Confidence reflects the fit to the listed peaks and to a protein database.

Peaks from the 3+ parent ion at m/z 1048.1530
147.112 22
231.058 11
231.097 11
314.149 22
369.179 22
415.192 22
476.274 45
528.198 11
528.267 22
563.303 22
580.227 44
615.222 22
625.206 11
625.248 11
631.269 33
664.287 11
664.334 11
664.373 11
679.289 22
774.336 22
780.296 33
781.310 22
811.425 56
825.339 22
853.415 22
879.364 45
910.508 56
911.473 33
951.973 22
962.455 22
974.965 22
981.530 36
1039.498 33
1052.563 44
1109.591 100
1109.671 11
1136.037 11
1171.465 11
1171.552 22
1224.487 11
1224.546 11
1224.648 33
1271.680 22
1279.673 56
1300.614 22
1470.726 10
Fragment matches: 147.112: y1 +K, 476.274: y4 +DIT, 563.303: y5 +S, 811.425: y7 +FT, 981.530: y9 +AV, 1052.563: y10 +A, 1109.591: y11 +G, 1279.673: y13 +GL, 580.227: b5, 780.296: b7 +EA, 879.364: b8 +V, 1171.465: b10 +EY, 1224.487: b11-H2O, 314.149: internal ANQ, 415.192: internal ANQT
First choice: FSTDEEAVEYANQTDYGLGAAVFTSDITK
Estimated confidence: high, 90%
Could also be: none found
Modifications: none
Error: +2.2 ppm
Intensity explained: 47%
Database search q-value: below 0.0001
Observed mass: 3141.437 Da
Order not fixed by the main ion series: F1-E5, E6-A7, E9-Y10, A11-Y16, G17-L18, A21-V22, F23-T24, D26-T28

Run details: Conditions of this sample: organism: Schwanniomyces etchellsii; strain: CECT 11406; material: yeast cells. Digestion of the proteins employed trypsin. Source instrument: TripleTOF 6600+.